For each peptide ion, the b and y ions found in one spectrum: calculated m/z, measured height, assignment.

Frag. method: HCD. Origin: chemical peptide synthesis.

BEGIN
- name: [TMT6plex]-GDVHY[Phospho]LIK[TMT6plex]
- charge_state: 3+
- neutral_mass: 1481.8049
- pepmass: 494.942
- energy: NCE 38
| m/z (Th) | I | assignment |
| :--- | :--- | :--- |
| 287.192 | 1 | b1 |
| 319.677 | 100 | b4++ |
| 376.276 | 72 | y1 |
| 402.219 | 83 | b2 |
| 441.191 | 78 | b5++ |
| 489.360 | 61 | y2 |
| 491.770 | 19 | y5++ |
| 497.733 | 15 | b6++ |
| 501.287 | 100 | b3 |
| 541.304 | 6 | y6++ |
| 602.444 | 53 | y3 |
| 638.346 | 22 | b4 |
| 845.474 | 33 | y4 |
| 881.376 | 3 | b5 |
| 1107.544 | 1 | b7 |
END

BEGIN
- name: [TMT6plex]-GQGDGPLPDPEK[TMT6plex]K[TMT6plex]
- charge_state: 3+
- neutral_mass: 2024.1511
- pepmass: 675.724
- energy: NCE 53
| m/z (Th) | I | assignment |
| :--- | :--- | :--- |
| 287.192 | 59 | b1 |
| 367.270 | 3 | y2++ |
| 376.276 | 41 | y1 |
| 415.250 | 35 | b2 |
| 431.792 | 2 | y3++ |
| 472.272 | 19 | b3 |
| 480.318 | 13 | y4++ |
| 587.299 | 100 | b4 |
| 644.320 | 58 | b5 |
| 733.534 | 4 | y2 |
| 741.373 | 8 | b6 |
| 854.457 | 3 | b7 |
| 862.576 | 1 | y3 |
| 959.629 | 5 | y4 |
END

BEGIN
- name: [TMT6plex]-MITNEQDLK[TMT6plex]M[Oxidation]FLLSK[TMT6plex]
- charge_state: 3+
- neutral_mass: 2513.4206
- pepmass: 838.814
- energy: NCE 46
| m/z (Th) | I | assignment |
| :--- | :--- | :--- |
| 361.211 | 100 | b1 |
| 376.276 | 47 | y1 |
| 463.308 | 40 | y2 |
| 474.295 | 44 | b2 |
| 575.342 | 20 | b3 |
| 576.392 | 24 | y3 |
| 689.476 | 11 | y4 |
| 766.431 | 11 | b9++ |
| 818.428 | 22 | b5 |
| 836.544 | 10 | y5 |
| 946.487 | 8 | b6 |
| 1061.513 | 42 | b7 |
| 1174.598 | 11 | b8 |
END

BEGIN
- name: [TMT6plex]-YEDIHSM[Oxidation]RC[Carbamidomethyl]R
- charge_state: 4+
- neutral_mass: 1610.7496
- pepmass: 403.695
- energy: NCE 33
| m/z (Th) | I | assignment |
| :--- | :--- | :--- |
| 175.119 | 5 | y1 |
| 246.129 | 1 | y3++ |
| 288.131 | 19 | y6+++ |
| 325.825 | 14 | y7+++ |
| 335.150 | 2 | y2 |
| 363.163 | 20 | y5++ |
| 364.168 | 3 | y8+++ |
| 393.234 | 20 | b1 |
| 431.692 | 31 | y6++ |
| 444.227 | 2 | b5++ |
| 488.234 | 2 | y7++ |
| 522.276 | 19 | b2 |
| 545.748 | 2 | y8++ |
| 610.269 | 2 | y9++ |
| 637.303 | 100 | b3 |
| 639.311 | 4 | b8++ |
| 750.387 | 9 | b4 |
END

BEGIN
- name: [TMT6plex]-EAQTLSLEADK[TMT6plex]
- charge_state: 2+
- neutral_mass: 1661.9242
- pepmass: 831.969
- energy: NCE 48
| m/z (Th) | I | assignment |
| :--- | :--- | :--- |
| 359.213 | 100 | b1 |
| 376.276 | 54 | y1 |
| 430.250 | 48 | b2 |
| 491.303 | 7 | y2 |
| 558.308 | 46 | b3 |
| 562.340 | 12 | y3 |
| 659.356 | 25 | b4 |
| 691.382 | 4 | y4 |
| 772.440 | 7 | b5 |
| 804.466 | 4 | y5 |
| 859.472 | 8 | b6 |
| 1101.599 | 3 | b8 |
END

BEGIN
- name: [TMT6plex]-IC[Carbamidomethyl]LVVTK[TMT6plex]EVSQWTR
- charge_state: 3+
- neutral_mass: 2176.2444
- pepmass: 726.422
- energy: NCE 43
| m/z (Th) | I | assignment |
| :--- | :--- | :--- |
| 175.119 | 100 | y1 |
| 276.167 | 16 | y2 |
| 343.254 | 87 | b1 |
| 462.246 | 19 | y3 |
| 503.285 | 91 | b2 |
| 590.305 | 9 | y4 |
| 616.369 | 71 | b3 |
| 631.856 | 9 | y8++ |
| 636.909 | 18 | b7++ |
| 677.337 | 24 | y5 |
| 682.380 | 15 | y9++ |
| 701.431 | 39 | b8++ |
| 715.437 | 63 | b4 |
| 731.914 | 13 | y10++ |
| 750.965 | 15 | b9++ |
| 776.405 | 28 | y6 |
| 781.449 | 14 | y11++ |
| 794.481 | 15 | b10++ |
| 814.506 | 27 | b5 |
| 837.991 | 6 | y12++ |
| 858.510 | 14 | b11++ |
| 905.448 | 16 | y7 |
| 915.553 | 12 | b6 |
| 918.006 | 19 | y13++ |
| 1002.074 | 7 | b13++ |
| 1262.705 | 6 | y8 |
| 1363.753 | 10 | y9 |
| 1462.822 | 9 | y10 |
| 1561.890 | 5 | y11 |
END

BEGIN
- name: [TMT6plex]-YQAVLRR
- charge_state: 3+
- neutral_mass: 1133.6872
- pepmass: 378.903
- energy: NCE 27
| m/z (Th) | I | assignment |
| :--- | :--- | :--- |
| 175.119 | 100 | y1 |
| 222.656 | 13 | y3++ |
| 272.190 | 8 | y4++ |
| 331.220 | 9 | y2 |
| 371.738 | 9 | y6++ |
| 393.234 | 21 | b1 |
| 444.304 | 43 | y3 |
| 480.795 | 74 | b6++ |
| 521.292 | 61 | b2 |
| 592.329 | 95 | b3 |
| 614.410 | 11 | y5 |
| 691.398 | 23 | b4 |
END

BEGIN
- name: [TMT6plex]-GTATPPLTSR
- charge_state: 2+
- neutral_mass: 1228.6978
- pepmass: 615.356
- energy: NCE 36
| m/z (Th) | I | assignment |
| :--- | :--- | :--- |
| 175.119 | 31 | y1 |
| 262.151 | 5 | y2 |
| 287.192 | 8 | b1 |
| 363.199 | 6 | y3 |
| 388.239 | 14 | b2 |
| 459.276 | 28 | b3 |
| 476.283 | 2 | y4 |
| 560.324 | 100 | b4 |
| 573.336 | 6 | y5 |
| 657.377 | 2 | b5 |
| 670.388 | 48 | y6 |
| 754.430 | 4 | b6 |
| 771.436 | 15 | y7 |
| 842.473 | 16 | y8 |
| 867.514 | 20 | b7 |
| 943.521 | 12 | y9 |
| 968.561 | 7 | b8 |
END

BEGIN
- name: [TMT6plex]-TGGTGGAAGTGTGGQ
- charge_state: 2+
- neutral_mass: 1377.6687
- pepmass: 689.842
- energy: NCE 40
| m/z (Th) | I | assignment |
| :--- | :--- | :--- |
| 147.076 | 74 | y1 |
| 204.098 | 30 | y2 |
| 261.119 | 19 | y3 |
| 331.218 | 12 | b1 |
| 362.167 | 8 | y4 |
| 388.239 | 7 | b2 |
| 445.261 | 14 | b3 |
| 546.308 | 14 | b4 |
| 603.330 | 21 | b5 |
| 660.351 | 81 | b6 |
| 731.389 | 100 | b7 |
| 802.426 | 50 | b8 |
| 859.447 | 38 | b9 |
| 960.495 | 14 | b10 |
| 1017.516 | 12 | b11 |
| 1118.564 | 7 | b12 |
END

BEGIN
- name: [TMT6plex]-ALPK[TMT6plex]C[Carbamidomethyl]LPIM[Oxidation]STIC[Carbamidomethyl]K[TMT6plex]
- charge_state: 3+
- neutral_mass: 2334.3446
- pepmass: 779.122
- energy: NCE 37
| m/z (Th) | I | assignment |
| :--- | :--- | :--- |
| 301.207 | 35 | b1 |
| 376.276 | 21 | y1 |
| 414.291 | 43 | b2 |
| 434.805 | 8 | b4++ |
| 514.820 | 51 | b5++ |
| 536.306 | 47 | y2 |
| 571.362 | 100 | b6++ |
| 597.825 | 2 | y8++ |
| 619.888 | 14 | b7++ |
| 649.390 | 22 | y3 |
| 676.430 | 42 | b8++ |
| 749.948 | 8 | b9++ |
| 750.438 | 26 | y4 |
| 793.464 | 5 | b10++ |
| 837.470 | 33 | y5 |
| 843.988 | 5 | b11++ |
| 900.530 | 2 | b12++ |
| 961.538 | 12 | y12++ |
| 980.545 | 2 | b13++ |
| 984.506 | 8 | y6 |
| 1018.080 | 3 | y13++ |
| 1028.633 | 8 | b5 |
| 1097.590 | 2 | y7 |
| 1141.717 | 14 | b6 |
| 1194.642 | 15 | y8 |
| 1351.854 | 3 | b8 |
END

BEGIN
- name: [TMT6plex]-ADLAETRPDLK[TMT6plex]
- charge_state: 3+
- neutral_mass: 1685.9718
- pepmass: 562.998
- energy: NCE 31
| m/z (Th) | I | assignment |
| :--- | :--- | :--- |
| 301.207 | 3 | b1 |
| 351.223 | 8 | y4++ |
| 376.276 | 6 | y1 |
| 416.234 | 17 | b2 |
| 479.798 | 100 | y6++ |
| 489.360 | 35 | y2 |
| 493.777 | 23 | b7++ |
| 529.318 | 7 | b3 |
| 544.319 | 2 | y7++ |
| 579.838 | 2 | y8++ |
| 599.817 | 57 | b9++ |
| 604.387 | 4 | y3 |
| 636.380 | 34 | y9++ |
| 656.359 | 4 | b10++ |
| 693.893 | 7 | y10++ |
| 701.440 | 39 | y4 |
| 729.398 | 67 | b5 |
| 830.446 | 3 | b6 |
END

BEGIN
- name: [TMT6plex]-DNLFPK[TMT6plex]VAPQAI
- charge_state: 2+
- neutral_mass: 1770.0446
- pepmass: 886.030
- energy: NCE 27
| m/z (Th) | I | assignment |
| :--- | :--- | :--- |
| 345.197 | 16 | b1 |
| 428.250 | 41 | y4 |
| 459.240 | 5 | b2 |
| 499.287 | 12 | y5 |
| 572.324 | 18 | b3 |
| 587.355 | 9 | b6++ |
| 636.889 | 32 | b7++ |
| 672.408 | 100 | b8++ |
| 719.393 | 36 | b4 |
| 720.934 | 4 | b9++ |
| 784.964 | 48 | b10++ |
| 820.482 | 66 | b11++ |
| 1052.667 | 30 | y8 |
| 1173.703 | 2 | b6 |
| 1199.735 | 9 | y9 |
| 1272.772 | 9 | b7 |
| 1343.809 | 21 | b8 |
| 1426.862 | 4 | y11 |
END

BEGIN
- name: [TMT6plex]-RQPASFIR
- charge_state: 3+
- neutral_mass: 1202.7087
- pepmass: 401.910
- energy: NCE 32
| m/z (Th) | I | assignment |
| :--- | :--- | :--- |
| 175.119 | 71 | y1 |
| 193.639 | 29 | b1++ |
| 257.669 | 25 | b2++ |
| 288.203 | 14 | y2 |
| 306.195 | 4 | b3++ |
| 341.714 | 6 | b4++ |
| 345.700 | 13 | y6++ |
| 385.230 | 43 | b5++ |
| 386.271 | 26 | b1 |
| 435.271 | 28 | y3 |
| 458.764 | 65 | b6++ |
| 515.306 | 18 | b7++ |
| 522.303 | 100 | y4 |
| 593.341 | 37 | y5 |
| 690.393 | 52 | y6 |
| 769.452 | 7 | b5 |
| 818.452 | 8 | y7 |
| 916.520 | 10 | b6 |
END